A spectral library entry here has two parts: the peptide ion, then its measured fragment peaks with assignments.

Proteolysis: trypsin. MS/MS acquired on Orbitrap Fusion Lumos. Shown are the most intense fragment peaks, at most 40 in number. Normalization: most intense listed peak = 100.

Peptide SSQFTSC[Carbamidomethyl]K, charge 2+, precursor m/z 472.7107
[101.071,47] (immonium Q)
[102.055,10]
[105.066,9]
[120.081,8] (immonium F)
[129.066,20]
[129.102,14] (y1-H2O)
[130.086,8] (y1-NH3)
[133.043,10] (immonium C(cam))
[136.075,6]
[147.076,37] (a2)
[147.112,19] (y1)
[157.060,11] (b2-H2O)
[174.086,5]
[175.071,24] (b2)
[175.119,11]
[216.097,13] (internal SQ)
[226.155,7]
[229.131,8]
[231.112,15]
[244.165,58]
[248.069,7] (internal SC[Carbamidomethyl])
[285.119,11] (b3-H2O)
[289.131,7] (y2-H2O)
[307.142,42] (y2)
[327.133,5]
[360.154,6]
[394.174,56] (y3)
[454.277,5]
[477.214,5] (y4-H2O)
[495.222,74] (y4)
[624.272,13]
[642.290,100] (y5)
[735.307,11]
[735.321,6]
[752.337,59] (y6-H2O)
[753.323,47] (y6-NH3)
[770.350,21] (y6)
[793.322,6]
[822.338,6]
[857.382,6] (y7)
Conf.: 99%